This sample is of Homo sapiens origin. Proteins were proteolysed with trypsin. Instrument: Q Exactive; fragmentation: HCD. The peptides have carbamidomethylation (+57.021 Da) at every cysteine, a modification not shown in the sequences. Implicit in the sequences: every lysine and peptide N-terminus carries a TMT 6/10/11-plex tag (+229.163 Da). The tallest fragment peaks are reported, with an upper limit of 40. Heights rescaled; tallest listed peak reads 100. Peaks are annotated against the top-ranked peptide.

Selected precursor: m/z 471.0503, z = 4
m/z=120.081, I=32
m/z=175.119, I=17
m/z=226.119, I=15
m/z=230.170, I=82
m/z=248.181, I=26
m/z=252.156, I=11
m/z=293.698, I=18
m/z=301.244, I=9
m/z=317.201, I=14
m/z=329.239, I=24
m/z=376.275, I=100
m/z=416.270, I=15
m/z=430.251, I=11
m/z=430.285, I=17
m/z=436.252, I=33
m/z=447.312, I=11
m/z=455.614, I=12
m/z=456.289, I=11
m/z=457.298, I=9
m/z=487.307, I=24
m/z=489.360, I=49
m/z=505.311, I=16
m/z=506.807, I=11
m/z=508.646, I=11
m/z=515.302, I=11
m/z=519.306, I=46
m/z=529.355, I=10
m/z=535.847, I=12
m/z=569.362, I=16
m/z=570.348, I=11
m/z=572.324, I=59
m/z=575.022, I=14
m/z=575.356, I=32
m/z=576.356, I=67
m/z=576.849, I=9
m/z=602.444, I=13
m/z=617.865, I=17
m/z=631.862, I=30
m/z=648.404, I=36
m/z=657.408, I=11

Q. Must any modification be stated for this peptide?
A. The answer is no.

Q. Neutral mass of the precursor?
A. 1880.172 Da, obtained as 4 × (m/z − 1.00728).

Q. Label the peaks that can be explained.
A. 376.275 is y1, 489.360 is y2, 602.444 is y3, 535.847 is y7 2+, 648.404 is y9 2+, 317.201 is b1, 430.285 is b2, 293.698 is b3 2+, 569.362 is b3-NH3, 519.306 is b7-NH3 2+, 631.862 is b9-NH3 2+, 226.119 is int. PQ, 230.170 is intact tag

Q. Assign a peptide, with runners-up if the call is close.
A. SLRPQSRPQIIK
Match confidence: 99%